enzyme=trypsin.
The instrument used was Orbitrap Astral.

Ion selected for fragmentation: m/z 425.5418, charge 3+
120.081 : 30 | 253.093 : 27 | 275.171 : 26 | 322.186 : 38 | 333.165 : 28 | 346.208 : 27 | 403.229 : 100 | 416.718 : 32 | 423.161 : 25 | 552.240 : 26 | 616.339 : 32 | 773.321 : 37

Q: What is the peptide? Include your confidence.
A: DHSTFANVGAGAK
Reliability: high

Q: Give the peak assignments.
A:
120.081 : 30 Imm-F | 253.093 : 27 b2 | 275.171 : 26 y3 | 322.186 : 38 ? | 333.165 : 28 ? | 346.208 : 27 y4 | 403.229 : 100 y5 | 416.718 : 32 ? | 423.161 : 25 b4-H2O | 552.240 : 26 ? | 616.339 : 32 y7 | 773.321 : 37 b7